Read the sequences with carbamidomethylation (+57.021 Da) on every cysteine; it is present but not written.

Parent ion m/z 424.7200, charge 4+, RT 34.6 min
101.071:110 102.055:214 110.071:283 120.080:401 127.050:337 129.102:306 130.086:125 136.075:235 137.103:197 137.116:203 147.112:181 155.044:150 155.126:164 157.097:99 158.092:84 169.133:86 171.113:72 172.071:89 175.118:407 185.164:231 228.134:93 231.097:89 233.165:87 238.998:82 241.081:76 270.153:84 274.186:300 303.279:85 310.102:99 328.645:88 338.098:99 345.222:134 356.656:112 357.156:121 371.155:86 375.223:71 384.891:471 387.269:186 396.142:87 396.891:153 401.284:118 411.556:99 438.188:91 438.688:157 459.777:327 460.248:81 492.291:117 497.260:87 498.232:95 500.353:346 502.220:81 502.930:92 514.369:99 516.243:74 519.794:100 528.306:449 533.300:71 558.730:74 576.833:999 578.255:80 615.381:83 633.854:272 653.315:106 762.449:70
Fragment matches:
576.833,y9 2+
384.891,y9 3+
528.306,y8 2+
175.118,y1
120.080,imm(F)
500.353,y4
459.777,y7 2+
274.186,y2
110.071,imm(H)
633.854,y10 2+
102.055,imm(E)
387.269,y3
155.044,b2-NH3
653.315,int. PHRFD
519.794,y8-NH3 2+
172.071,b2
158.092,y1-NH3
615.381,y5
762.449,y6
Matches: {"GNEENPHRFDLLVR": "near certain, 99%"}
Precursor mass error: +1.2 ppm | Intensity explained: 50% | Cleavages seen: 11 of 13 | Source protein: Beta-1,4-galactosyltransferase 3 (B4GALT3, O60512) | Residues: 296-309 | Taxon: Homo sapiens | Observed mass: 1694.851 Da | Stretches of unproven order: G1-N2

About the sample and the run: The biological source of the sample is Homo sapiens. Recorded for this sample: strain: HEK293; material: cells; extract: total proteome; method: SILAC labelling; fraction: 11. Proteins were digested with trypsin. Precursors were fragmented using HCD.